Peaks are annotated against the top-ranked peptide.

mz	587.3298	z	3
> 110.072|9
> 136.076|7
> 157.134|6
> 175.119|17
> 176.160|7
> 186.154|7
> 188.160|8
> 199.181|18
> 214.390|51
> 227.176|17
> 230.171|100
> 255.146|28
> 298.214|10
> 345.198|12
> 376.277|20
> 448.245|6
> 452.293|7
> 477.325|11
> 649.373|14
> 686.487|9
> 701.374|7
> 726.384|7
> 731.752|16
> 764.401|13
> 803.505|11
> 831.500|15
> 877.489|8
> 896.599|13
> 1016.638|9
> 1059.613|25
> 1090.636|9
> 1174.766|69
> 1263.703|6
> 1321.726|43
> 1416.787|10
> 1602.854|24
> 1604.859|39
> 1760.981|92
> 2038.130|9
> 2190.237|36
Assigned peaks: y(1) = 175.12; y(7) = 701.37; b(1) = 345.20; b(3) = 831.50; b(5) = 1059.61; b(7) = 1263.70; y(2)-NH3 = 255.15; a(3) = 803.51; intact tag = 230.17
Possible peptides: {"(+229.16)-DK(+229.16)EVEFGGPAPR": "90%"}
Calculated mass: 1758.9670 Da
Mass error: +0.3 ppm
Intensity explained: 27%
Bond coverage: 5 of 11
Protein's organism: Homo sapiens

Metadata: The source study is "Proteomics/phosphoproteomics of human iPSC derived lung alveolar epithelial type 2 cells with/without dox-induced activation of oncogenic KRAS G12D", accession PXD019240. Species sampled: Homo sapiens. Experimental condition: strain: iPSC line with NKX2-1 GFP and SFTPC tdTomato reporters; material: iPSC-derived alveolar epithelial type 2 cells; genotype: doxycycline-inducible KRAS G12D in AAVS1; extract: whole proteome; tmt mix: doxycycline vs vehicle. Cleavage enzyme: trypsin. Which instrument? Q Exactive HF-X. Charge deconvolution was applied to those fragments whose charge was readable.